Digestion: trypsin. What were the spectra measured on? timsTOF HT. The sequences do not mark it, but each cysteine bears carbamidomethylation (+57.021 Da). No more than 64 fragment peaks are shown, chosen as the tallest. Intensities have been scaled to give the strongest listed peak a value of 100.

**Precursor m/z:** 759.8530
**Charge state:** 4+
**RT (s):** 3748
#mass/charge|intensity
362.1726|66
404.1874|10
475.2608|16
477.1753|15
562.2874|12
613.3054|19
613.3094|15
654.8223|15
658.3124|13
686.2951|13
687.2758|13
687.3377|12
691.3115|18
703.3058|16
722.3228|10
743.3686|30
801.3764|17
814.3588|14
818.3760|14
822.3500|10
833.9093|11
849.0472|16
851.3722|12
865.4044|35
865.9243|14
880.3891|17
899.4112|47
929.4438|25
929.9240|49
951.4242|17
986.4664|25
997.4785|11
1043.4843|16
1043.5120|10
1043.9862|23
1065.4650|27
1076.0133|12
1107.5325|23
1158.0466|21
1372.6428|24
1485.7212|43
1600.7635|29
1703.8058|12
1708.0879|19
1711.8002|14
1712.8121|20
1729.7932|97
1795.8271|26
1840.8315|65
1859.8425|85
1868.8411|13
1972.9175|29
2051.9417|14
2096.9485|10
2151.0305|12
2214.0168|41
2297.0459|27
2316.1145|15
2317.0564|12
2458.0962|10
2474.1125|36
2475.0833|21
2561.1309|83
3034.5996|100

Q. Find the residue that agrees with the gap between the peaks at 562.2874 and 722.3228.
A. The interval measures 160.0354 and matches cysteine (C) with carbamidomethylation, residue mass 160.0306.

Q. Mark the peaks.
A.
691.31: y5
899.41: y7 +AH
613.31: y10(2+) +NLV
1372.64: y11 +M(+15.99)
1485.72: y12 +L
743.37: y12(2+)
1600.76: y13 +D
1729.79: y14 +E
865.40: y14(2+)
929.92: y15(2+) +E
986.47: y16(2+) +L
1043.48: y17(2+) +N
2214.02: y19 +GA
1107.53: y19(2+)
1158.05: y20(2+) +T
2475.08: y21 +C
362.17: b3 +VDF
475.26: b4 +I
562.29: b5 +S
722.32: b6 +C
880.39: b8 +TG
951.42: b9 +A
1065.47: b10 +N
1711.80: y14-H2O
1840.83: y15-H2O
2297.05: y20-H2O
2458.10: y21-NH3
1043.99: y17(2+) M+1
1712.81: y14-H2O M+1

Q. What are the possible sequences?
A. VDFISCTGANLEEDLM(+15.99)NLVAHSHYER [very high, 99%]

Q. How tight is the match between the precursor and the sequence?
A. We calculate m/z 759.8511, so the error is +2.5 ppm.

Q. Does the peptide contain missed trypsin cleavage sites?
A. None.